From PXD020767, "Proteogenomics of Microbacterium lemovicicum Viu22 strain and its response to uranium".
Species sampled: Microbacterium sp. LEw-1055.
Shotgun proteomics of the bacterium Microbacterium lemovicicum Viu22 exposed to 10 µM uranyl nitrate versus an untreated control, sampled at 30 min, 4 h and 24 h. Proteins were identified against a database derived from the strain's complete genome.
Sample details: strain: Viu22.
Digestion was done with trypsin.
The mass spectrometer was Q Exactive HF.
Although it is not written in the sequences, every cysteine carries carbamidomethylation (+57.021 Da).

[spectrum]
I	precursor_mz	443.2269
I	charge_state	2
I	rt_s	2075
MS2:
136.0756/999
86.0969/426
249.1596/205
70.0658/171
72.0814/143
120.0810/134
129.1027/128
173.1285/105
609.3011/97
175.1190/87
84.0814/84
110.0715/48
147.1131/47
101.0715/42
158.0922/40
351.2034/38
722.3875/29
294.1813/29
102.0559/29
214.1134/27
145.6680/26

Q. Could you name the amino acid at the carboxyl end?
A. Lysine (K)

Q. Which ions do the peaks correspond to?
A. 84.0814 (imm K-NH3) | 86.0969 (imm L/I) | 120.0810 (imm F) | 129.1027 (y1-H2O) | 136.0756 (imm Y) | 147.1131 (y1) | 249.1596 (a2) | 294.1813 (y2) | 351.2034 (y3) | 609.3011 (y6) | 722.3875 (y7)

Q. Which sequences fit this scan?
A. YLGNSGFK
Est. probability: 0.99

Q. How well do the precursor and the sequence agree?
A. The error is 0.0 ppm relative to the theoretical m/z of 443.2269.

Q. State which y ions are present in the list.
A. y1, y2, y3, y6 and y7.

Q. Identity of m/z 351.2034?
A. The ion y3 accounts for m/z 351.2034: the last 3 residues (GFK), charge 1+.

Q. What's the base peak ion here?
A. For m/z 136.0756, the assignment is imm Y: the immonium ion of tyrosine.